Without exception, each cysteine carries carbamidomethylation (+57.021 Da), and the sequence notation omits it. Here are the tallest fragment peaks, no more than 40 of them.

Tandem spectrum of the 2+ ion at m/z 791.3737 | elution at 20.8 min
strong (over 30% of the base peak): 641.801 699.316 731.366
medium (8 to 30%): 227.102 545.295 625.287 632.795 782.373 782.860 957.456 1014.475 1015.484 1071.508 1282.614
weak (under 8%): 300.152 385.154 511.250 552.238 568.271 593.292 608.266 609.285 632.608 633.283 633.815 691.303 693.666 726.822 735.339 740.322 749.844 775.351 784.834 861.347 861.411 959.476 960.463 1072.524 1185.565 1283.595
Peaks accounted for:
mz,ion
545.295,y4
731.366,y6
957.456,y8
1014.475,y9
1071.508,y10
1185.565,y11
1282.614,y12
641.801,y12²⁺
699.316,y13²⁺
300.152,b3
511.250,b5
568.271,b6
625.287,b7
632.795,y12-H2O²⁺
633.283,y12-NH3²⁺
608.266,b7-NH3
782.373,p-H2O²⁺
782.860,p-NH3²⁺
227.102,int PE
552.238,int PNGGPE
1015.484,y9+i
Best hit: LADPNGGPEGEEQIR (confidence 0.99)
Formula: C65H104N20O26; Error: -6.5 ppm; Explained intensity: 80%; Bonds covered: 8 of 14; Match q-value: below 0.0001; From protein: Vinculin (VCL, P18206); Residues: 395-409; Species: Homo sapiens

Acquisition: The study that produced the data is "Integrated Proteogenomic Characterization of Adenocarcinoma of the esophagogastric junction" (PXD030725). The sample was sourced from Homo sapiens. The sample: material: esophagogastric junction tissue. Cleaved with trypsin. Data were collected on autoflex.